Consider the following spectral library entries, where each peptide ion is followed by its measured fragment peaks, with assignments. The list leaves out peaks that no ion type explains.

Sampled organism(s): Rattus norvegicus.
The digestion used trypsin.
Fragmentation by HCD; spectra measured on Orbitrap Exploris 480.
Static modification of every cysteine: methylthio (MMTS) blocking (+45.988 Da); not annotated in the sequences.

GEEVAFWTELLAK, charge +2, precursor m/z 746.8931
(120.081 395) = imm. F; (129.102 97) = y1-H2O; (130.086 65) = y1-NH3; (147.113 156) = y1; (159.077 347) = a2; (159.092 72) = imm. W
(171.114 47) = VA internal; (187.071 990) = b2; (201.124 181) = y2-NH3; (218.150 153) = y2; (229.118 111) = EV internal; (259.092 48) = EE internal
(282.145 39) = EVA-H2O internal; (298.104 53) = b3-H2O; (300.156 43) = EVA internal; (316.114 894) = b3; (331.234 132) = y3; (344.184 48) = TEL internal
(358.162 43) = EEV internal; (415.181 167) = b4; (444.319 120) = y4; (458.224 93) = a5; (486.221 132) = b5; (573.365 112) = y5
(633.289 58) = b6; (674.409 322) = y6; (860.487 714) = y7; (1007.557 817) = y8; (1078.594 999) = y9; (1177.663 233) = y10
(1306.699 80) = y11
Confidence: 99%

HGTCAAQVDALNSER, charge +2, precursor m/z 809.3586
(110.071 891) = imm. H; (167.092 73) = a2; (175.119 155) = y1; (195.087 913) = b2; (217.081 32) = SE internal; (228.135 122) = QV internal
(296.135 261) = b3; (304.161 32) = y2; (315.164 41) = LNS internal; (445.129 111) = b4; (488.174 62) = a5; (505.233 86) = y4
(516.168 224) = b5; (559.207 44) = a6; (569.191 35) = b6-H2O; (587.202 236) = b6; (618.319 59) = y5; (689.358 431) = y6
(712.319 33) = y13^2+; (715.258 182) = b7; (787.348 79) = y7-NH3; (800.353 999) = p-H2O^2+; (804.383 318) = y7; (814.327 113) = b8
(903.451 320) = y8; (929.362 159) = b9; (1000.391 87) = b10; (1014.485 33) = y9-NH3; (1031.511 349) = y9; (1102.552 422) = y10
(1113.468 46) = b11; (1173.580 350) = y11; (1227.537 26) = b12; (1322.583 280) = y12; (1405.627 126) = y13-H2O; (1423.632 469) = y13
(1443.606 36) = b14; (1444.607 36) = b14 isotope; (1462.635 36) = y14-H2O; (1480.649 544) = y14
Confidence: 99%

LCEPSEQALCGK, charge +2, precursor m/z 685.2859
(129.102 56) = y1-H2O; (130.086 28) = y1-NH3; (147.113 78) = y1; (185.092 40) = PS internal; (186.124 24) = y2-H2O; (199.071 32) = SE-H2O internal
(204.134 128) = y2; (217.082 38) = SE internal; (235.093 596) = a2; (251.052 32) = CE-CO internal; (263.088 445) = b2; (279.047 96) = CE internal
(296.126 38) = EPS-H2O internal; (314.137 28) = EPS internal; (345.142 29) = SEQ internal; (353.131 197) = y3; (364.138 26) = a3; (392.130 95) = b3
(442.194 48) = PSEQ internal; (466.216 115) = y4; (480.722 28) = y9-H2O^2+; (489.723 493) = y9^2+; (513.230 76) = PSEQA internal; (537.252 118) = y5
(626.316 80) = PSEQAL internal; (648.289 35) = y6-NH3; (665.310 103) = y6; (794.355 79) = y7; (881.386 183) = y8; (978.437 999) = y9
(1089.474 84) = y10-H2O; (1107.481 171) = y10; (1256.474 108) = y11
Confidence: 99%

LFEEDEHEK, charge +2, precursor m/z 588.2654
(110.071 188) = imm. H; (120.081 685) = imm. F; (129.102 235) = y1-H2O; (130.087 100) = y1-NH3; (147.113 215) = y1; (233.165 984) = a2
(249.124 58) = FE-CO internal; (261.160 335) = b2; (267.108 45) = EH internal; (276.155 49) = y2; (277.118 117) = FE internal; (413.214 168) = y3
(449.183 107) = y7-H2O^2+; (458.185 49) = y7^2+; (531.720 270) = y8^2+; (542.261 120) = y4; (657.283 186) = y5; (786.323 295) = y6
(897.361 202) = y7-H2O; (915.366 999) = y7; (1062.432 491) = y8
Confidence: 99%

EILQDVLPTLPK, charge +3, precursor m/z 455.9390
(129.102 257) = y1-H2O; (130.086 183) = y1-NH3; (147.113 270) = y1; (171.113 76) = PT-CO internal; (181.097 130) = PT-H2O internal; (199.108 98) = PT internal
(215.139 130) = a2; (225.124 49) = b2-H2O; (226.156 84) = y2-H2O; (242.151 176) = LQ internal; (243.133 152) = b2; (244.093 196) = QD internal
(244.165 719) = y2; (278.179 378) = y5^2+; (294.181 126) = LPT-H2O internal; (312.193 93) = LPT internal; (338.208 103) = b3-H2O; (343.161 84) = QDV internal
(356.218 56) = b3; (357.177 410) = LQD internal; (357.246 139) = y3; (458.293 109) = y4; (466.265 61) = b4-H2O; (537.339 82) = y5-H2O
(555.349 999) = y5; (581.292 195) = b5-H2O; (599.304 228) = b5; (668.435 157) = y6; (698.377 111) = b6
Confidence: 99%